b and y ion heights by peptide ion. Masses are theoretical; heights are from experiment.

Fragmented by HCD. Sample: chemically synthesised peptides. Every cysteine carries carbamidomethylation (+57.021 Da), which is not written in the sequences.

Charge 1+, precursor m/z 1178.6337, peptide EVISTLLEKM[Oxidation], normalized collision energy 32
166.053	13	y1
229.118	45	b2
294.148	100	y2
342.202	62	b3
423.191	51	y3
429.234	14	b4
530.282	52	b5
536.275	67	y4
643.366	99	b6
649.359	30	y5
750.407	22	y6
756.450	46	b7
837.439	28	y7
885.493	25	b8
950.523	9	y8
1013.588	19	b9

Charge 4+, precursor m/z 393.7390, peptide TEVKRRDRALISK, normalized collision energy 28
147.113	12	y1
231.098	13	b2
234.145	7	y2
320.198	2	y8^3
344.229	6	y6^2
347.869	5	b8^3
371.548	4	b9^3
372.232	5	y9^3
385.735	6	b6^2
401.743	4	y7^2
409.242	24	b10^3
414.930	5	y10^3
443.249	8	b7^2
446.937	24	b11^3
447.953	42	y11^3
460.313	2	y4
475.948	100	b12^3
490.967	22	y12^3
531.350	2	y5
613.360	5	b10^2
669.902	5	b11^2

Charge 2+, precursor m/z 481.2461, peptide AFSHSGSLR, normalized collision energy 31
175.119	14	y1
219.113	24	b2
288.203	1	y2
306.145	5	b3
328.677	63	y6^2
372.193	89	y7^2
375.235	3	y3
432.257	32	y4
443.204	6	b4
445.728	33	y8^2
519.289	100	y5
530.236	4	b5
656.347	34	y6
743.379	79	y7
890.448	3	y8

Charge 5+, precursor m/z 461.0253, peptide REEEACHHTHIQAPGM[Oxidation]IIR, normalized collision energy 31
175.119	44	y1
201.147	2	y3^2
274.665	4	y4^2
286.151	3	b2
288.203	85	y2
351.702	6	y6^2
401.287	96	y3
415.194	14	b3
429.848	12	b10^3
456.685	2	b7^2
467.542	7	b11^3
510.229	100	b12^3
525.215	6	b8^2
533.908	82	b13^3
544.236	24	b4
548.323	8	y4
566.258	4	b14^3
575.738	13	b9^2
585.266	41	b15^3
605.344	7	y5
615.273	13	b5
644.268	55	b10^2
700.810	38	b11^2
764.839	38	b12^2
775.304	10	b6
800.358	44	b13^2
877.395	7	b15^2
912.363	9	b7
1049.422	3	b8
1150.469	3	b9

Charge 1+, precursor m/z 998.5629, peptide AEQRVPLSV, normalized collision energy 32
201.087	4	b2
205.118	2	y2
329.146	8	b3
415.255	34	y4
485.247	58	b4
514.324	5	y5
584.315	34	b5
670.425	5	y6
794.452	5	b7
798.483	100	y7
881.484	9	b8

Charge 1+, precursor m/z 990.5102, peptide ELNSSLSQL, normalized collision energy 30
243.134	85	b2
260.160	31	y2
347.193	39	y3
357.177	100	b3
444.209	33	b4
531.241	48	b5
644.325	22	b6